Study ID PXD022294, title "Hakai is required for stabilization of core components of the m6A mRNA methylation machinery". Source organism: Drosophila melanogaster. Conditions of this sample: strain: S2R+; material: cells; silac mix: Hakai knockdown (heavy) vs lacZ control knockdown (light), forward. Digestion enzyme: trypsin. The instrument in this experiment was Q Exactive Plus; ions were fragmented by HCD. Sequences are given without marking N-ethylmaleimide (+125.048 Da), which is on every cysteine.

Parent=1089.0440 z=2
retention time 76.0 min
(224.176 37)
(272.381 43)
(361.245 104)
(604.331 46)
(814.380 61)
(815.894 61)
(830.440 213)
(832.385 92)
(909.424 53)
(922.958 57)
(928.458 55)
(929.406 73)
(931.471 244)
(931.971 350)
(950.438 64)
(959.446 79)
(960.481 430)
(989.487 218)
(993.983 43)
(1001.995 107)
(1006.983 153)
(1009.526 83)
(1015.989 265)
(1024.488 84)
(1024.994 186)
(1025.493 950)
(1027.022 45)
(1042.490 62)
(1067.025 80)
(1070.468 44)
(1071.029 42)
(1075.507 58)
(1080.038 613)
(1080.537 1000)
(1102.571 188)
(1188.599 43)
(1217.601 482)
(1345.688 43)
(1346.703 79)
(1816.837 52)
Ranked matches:
1. ISDSDRTTILDKCNETIK - near certain, 99%
Mods: only the fixed ones
Bond coverage: 10 of 17
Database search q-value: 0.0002
Protein: Heat shock 70 kDa protein cognate 4 (Hsc70-4, P11147)
Measured neutral mass: 2176.073 Da
Order taken from the database: I1-D3, S4-D5, R6-I9, N14-E15
Matched peaks: y3 = 361.25, y5 = 604.33, y6-H2O = 814.38, y13^2+ = 830.44, y6 = 832.39, y15-NH3^2+ = 922.96, y15^2+ = 931.47, y15^2+ iso1 = 931.97, b16-H2O^2+ = 950.44, b16^2+ = 959.45, y7 = 960.48, b9 = 989.49, b17-H2O^2+ = 1006.98, b17^2+ = 1015.99, y8 = 1075.51, prec-H2O^2+ = 1080.04, prec-NH3^2+ = 1080.54, b10 = 1102.57, y9 = 1188.60, b11 = 1217.60, b12 = 1345.69, b15 = 1816.84